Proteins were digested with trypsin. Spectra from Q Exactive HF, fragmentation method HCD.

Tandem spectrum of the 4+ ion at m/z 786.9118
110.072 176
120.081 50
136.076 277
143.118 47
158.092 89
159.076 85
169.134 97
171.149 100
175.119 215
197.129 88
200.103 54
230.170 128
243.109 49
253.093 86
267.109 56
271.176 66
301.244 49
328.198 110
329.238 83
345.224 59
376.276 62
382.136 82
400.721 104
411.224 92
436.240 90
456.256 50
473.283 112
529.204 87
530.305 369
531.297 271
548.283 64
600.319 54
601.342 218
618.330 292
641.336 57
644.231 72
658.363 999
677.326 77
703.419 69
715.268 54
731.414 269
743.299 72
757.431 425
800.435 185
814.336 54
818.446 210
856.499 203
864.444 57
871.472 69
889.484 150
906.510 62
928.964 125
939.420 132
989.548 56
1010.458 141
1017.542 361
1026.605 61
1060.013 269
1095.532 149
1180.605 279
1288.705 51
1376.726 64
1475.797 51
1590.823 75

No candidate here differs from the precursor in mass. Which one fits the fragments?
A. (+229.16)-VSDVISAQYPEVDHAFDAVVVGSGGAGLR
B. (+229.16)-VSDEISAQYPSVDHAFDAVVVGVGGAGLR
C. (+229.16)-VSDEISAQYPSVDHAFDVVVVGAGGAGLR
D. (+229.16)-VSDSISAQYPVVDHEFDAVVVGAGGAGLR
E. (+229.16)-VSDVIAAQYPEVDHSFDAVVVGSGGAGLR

Which one? D, (+229.16)-VSDSISAQYPVVDHEFDAVVVGAGGAGLR. Ion types: b and y; matched: 6 for A, 7 for B, 11 for C, 25 for D and 6 for E.

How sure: 99%
Marked peaks:
175.119: y1
345.224: y3
473.283: y5
530.305: y6
601.342: y7
658.363: y8
757.431: y9
856.499: y10
1026.605: y12
1288.705: y14
329.238: b1
531.297: b3
618.330: b4
731.414: b5
818.446: b6
889.484: b7
1017.542: b8
1180.605: b9
1376.726: b11
1475.797: b12
1590.823: b13
864.444: b14^2+
928.964: b15^2+
1060.013: b17^2+
1095.532: b18^2+
158.092: y1-NH3
271.176: y2-NH3
328.198: y3-NH3
456.256: y5-NH3
641.336: y8-NH3
600.319: b4-H2O
800.435: b6-H2O
871.472: b7-H2O
301.244: a1
703.419: a5
989.548: a8
159.076: int SA
169.134: int PV-CO
197.129: int PV
200.103: int AQ
243.109: int GAGG
253.093: int DH
267.109: int HE
382.136: int DHE
411.224: int PVVD
529.204: int DHEF
548.283: int PVVDH
677.326: int PVVDHE
110.072: Imm-H
120.081: Imm-F
136.076: Imm-Y
230.170: tag ion